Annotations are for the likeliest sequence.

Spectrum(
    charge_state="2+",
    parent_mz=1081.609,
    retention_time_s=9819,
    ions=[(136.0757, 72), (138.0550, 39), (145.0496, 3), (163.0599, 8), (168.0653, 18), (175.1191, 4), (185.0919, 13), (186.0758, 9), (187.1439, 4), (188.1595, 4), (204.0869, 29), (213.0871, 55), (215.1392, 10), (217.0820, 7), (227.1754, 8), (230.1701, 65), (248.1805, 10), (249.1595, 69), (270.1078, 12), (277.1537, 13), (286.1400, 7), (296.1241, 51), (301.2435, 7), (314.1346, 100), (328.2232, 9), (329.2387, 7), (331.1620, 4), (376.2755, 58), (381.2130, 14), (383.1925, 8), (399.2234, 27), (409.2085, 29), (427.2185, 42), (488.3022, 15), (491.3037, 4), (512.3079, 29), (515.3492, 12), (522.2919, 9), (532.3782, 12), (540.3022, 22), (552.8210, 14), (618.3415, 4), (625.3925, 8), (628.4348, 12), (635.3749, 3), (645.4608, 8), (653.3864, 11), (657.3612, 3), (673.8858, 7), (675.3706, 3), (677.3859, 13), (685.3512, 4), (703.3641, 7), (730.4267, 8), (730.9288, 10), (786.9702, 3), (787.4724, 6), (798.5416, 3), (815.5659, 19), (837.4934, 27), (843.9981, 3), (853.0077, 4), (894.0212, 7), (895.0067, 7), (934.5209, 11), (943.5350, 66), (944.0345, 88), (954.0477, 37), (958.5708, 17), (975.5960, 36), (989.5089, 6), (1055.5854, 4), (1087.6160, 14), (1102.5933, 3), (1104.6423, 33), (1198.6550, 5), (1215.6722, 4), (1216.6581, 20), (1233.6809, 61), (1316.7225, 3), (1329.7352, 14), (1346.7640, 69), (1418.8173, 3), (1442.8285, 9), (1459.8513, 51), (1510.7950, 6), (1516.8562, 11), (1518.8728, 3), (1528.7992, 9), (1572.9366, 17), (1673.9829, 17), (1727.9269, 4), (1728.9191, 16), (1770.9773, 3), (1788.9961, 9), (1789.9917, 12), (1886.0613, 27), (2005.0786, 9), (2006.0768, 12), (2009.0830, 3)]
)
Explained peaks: 376.2755 (y1 +K[+229.1629]) | 532.3782 (y2 +R) | 645.4608 (y3 +L) | 815.5659 (y5 +GL) | 975.5960 (y6 +C[+57.0215]) | 1104.6423 (y7 +E) | 1233.6809 (y8 +E) | 1346.7640 (y9 +L) | 673.8858 (y9^2+) | 1459.8513 (y10 +L) | 730.4267 (y10^2+) | 1572.9366 (y11 +L) | 786.9702 (y11^2+) | 1673.9829 (y12 +T) | 837.4934 (y12^2+) | 1788.9961 (y13 +D) | 895.0067 (y13^2+) | 1886.0613 (y14 +P) | 943.5350 (y14^2+) | 277.1537 (b2 +YL) | 703.3641 (b6) | 515.3492 (y2-NH3) | 628.4348 (y3-NH3) | 798.5416 (y5-NH3) | 958.5708 (y6-NH3) | 1087.6160 (y7-NH3) | 1215.6722 (y8-H2O) | 1216.6581 (y8-NH3) | 1329.7352 (y9-NH3) | 1442.8285 (y10-NH3) | 934.5209 (y14-H2O^2+) | 685.3512 (b6-H2O) | 249.1595 (a2) | 675.3706 (a6) | 185.0919 (PD-CO internal) | 187.1439 (TL-CO internal) | 213.0871 (PD internal) | 215.1392 (TL internal) | 217.0820 (DT internal) | 227.1754 (LL internal) | 296.1241 (PDT-H2O internal) | 314.1346 (PDT internal) | 328.2232 (TLL internal) | 427.2185 (LPDT internal) | 540.3022 (PDTLL internal) | 653.3864 (PDTLLL internal) | 136.0757 (immonium Y) | 230.1701 (whole tag) | 730.9288 (y10^2+ iso1) | 944.0345 (y14^2+ iso1) | 1789.9917 (y13 iso1)
Assignment: YLPDTLLLEEC[+57.0215]GLLRK[+229.1629]
P(correct): 99%
Competing matches: none found
PTMs: carbamidomethylation on C11 and a TMT 6/10/11-plex tag on K16 | Elemental formula: C95[13C]4H165N22[15N]O28S | Calculated monoisotopic mass: 2161.2020 Da | Explained intensity: 73% | Bond coverage: 13 of 15 | Protein match: Catechol O-methyltransferase (COMT, P21964) | Location: 197-212 | Precursor neutral mass: 2161.203 Da

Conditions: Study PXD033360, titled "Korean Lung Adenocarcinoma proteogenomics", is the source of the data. Organism: Homo sapiens. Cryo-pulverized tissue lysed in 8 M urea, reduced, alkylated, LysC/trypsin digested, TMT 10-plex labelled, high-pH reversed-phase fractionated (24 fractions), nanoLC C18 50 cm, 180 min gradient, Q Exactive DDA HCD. Experimental condition: material: lung tissue; clinical group: never-smoker lung adenocarcinoma without EGFR or ALK alteration; extract: tryptic peptides, high-pH reversed-phase fraction, global proteome; fraction: 19. Digested with trypsin. The instrument was Q Exactive, and the fragmentation method was HCD.